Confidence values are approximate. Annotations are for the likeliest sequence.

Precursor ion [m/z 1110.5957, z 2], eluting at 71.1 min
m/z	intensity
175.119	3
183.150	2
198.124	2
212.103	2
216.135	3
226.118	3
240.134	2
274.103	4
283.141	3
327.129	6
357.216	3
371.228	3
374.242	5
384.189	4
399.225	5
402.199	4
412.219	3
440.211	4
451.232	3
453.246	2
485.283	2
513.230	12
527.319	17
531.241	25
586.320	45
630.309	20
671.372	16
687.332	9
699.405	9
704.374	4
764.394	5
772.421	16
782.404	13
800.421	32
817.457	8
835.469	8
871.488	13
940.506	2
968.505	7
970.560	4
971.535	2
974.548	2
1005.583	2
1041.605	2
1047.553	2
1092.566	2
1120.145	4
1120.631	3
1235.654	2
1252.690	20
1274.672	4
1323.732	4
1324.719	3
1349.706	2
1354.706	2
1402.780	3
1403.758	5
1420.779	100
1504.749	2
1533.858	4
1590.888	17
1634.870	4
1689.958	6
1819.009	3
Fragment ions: 374.24 (y3 +NIK) | 586.32 (y5 +PD) | 699.41 (y6 +L) | 871.49 (y8 +AT) | 970.56 (y9 +V) | 1252.69 (y12 +PNA) | 1323.73 (y13 +A) | 1420.78 (y14 +P) | 1533.86 (y15 +I) | 1590.89 (y16 +G) | 1689.96 (y17 +V) | 1819.01 (y18 +E) | 274.10 (b3 +(+42.01)-SGS) | 402.20 (b4 +K) | 531.24 (b5 +E) | 630.31 (b6 +V) | 687.33 (b7 +G) | 800.42 (b8 +I) | 968.51 (b10 +PA) | 1349.71 (b14) | 1634.87 (b17 +ATL) | 357.22 (y3-NH3) | 1235.65 (y12-NH3) | 1402.78 (y14-H2O) | 1403.76 (y14-NH3) | 384.19 (b4-H2O) | 513.23 (b5-H2O) | 782.40 (b8-H2O) | 1047.55 (b11-H2O) | 772.42 (a8) | 940.51 (a10) | 198.12 (int. SK-H2O) | 212.10 (int. PN) | 216.14 (int. SK) | 283.14 (int. APN) | 327.13 (int. PDN) | 399.23 (int. EVGI) | 440.21 (int. LPDN) | 451.23 (int. PAPNA) | 453.25 (int. PNAVA)
ID: (+42.01)-SGSKEVGIPAPNAVATLPDNIK
Estimated confidence: 99%
Calculated monoisotopic mass: 2219.1798 Da
Intensity explained: 81%
Bond coverage: 13 of 21
Neutral mass: 2219.177 Da
Order taken from the database: S1-S3, P11-A13, A15-T16, P18-D19, N20-K22

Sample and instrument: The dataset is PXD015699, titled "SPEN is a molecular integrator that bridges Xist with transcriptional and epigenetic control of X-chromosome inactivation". Taxon: Mus musculus. Conditions of this sample: material: nuclear extract; extract: GFP-trap immunoprecipitate. Digestion: trypsin. Measured on Q Exactive HF-X (HCD).